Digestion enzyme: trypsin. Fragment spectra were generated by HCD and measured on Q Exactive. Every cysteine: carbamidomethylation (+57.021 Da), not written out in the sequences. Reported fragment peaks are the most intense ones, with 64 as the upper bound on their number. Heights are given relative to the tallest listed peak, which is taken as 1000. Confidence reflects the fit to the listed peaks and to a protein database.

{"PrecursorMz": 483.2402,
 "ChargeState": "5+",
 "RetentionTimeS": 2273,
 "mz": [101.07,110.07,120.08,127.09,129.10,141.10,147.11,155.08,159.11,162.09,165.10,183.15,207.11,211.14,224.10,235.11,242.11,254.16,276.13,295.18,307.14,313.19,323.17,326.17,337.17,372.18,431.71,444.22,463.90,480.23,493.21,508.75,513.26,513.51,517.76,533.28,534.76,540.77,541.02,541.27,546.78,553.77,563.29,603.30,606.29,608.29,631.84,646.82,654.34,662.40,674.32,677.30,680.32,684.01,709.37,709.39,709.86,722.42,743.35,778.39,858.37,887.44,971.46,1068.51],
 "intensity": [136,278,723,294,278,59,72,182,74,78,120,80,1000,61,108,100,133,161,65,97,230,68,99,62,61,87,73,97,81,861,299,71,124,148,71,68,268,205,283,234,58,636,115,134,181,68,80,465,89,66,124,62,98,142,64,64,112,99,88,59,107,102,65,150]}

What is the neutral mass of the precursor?
(m/z − 1.00728) × 5 = 2411.165 Da.

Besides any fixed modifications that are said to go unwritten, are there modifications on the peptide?
None to report.

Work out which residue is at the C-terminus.
It is lysine (K).

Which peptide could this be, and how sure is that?
SFQPRPPDKGSFPLDHLGECK
Match probability: 99%
Runners-up: none in contention

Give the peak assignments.
m/z 101.07: imm. Q
m/z 110.07: imm. H
m/z 120.08: imm. F
m/z 129.10: y1-H2O+
m/z 147.11: y1+
m/z 207.11: a2+
m/z 235.11: b2+
m/z 307.14: y2+
m/z 326.17: PLD internal
m/z 372.18: y6++
m/z 493.21: y4+
m/z 534.76: y9++
m/z 546.78: b10-H2O++
m/z 563.29: PRPPD internal
m/z 606.29: y5+
m/z 608.29: y10++
m/z 680.32: y12++
m/z 684.01: y18+++
m/z 743.35: y6+
m/z 858.37: y7+
m/z 971.46: y8+
m/z 1068.51: y9+

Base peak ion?
m/z: 207.11 | Ion: a2+ | Description: the first 2 residues (SF), charge 1+, minus CO

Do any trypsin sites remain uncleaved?
1 in total, after K9.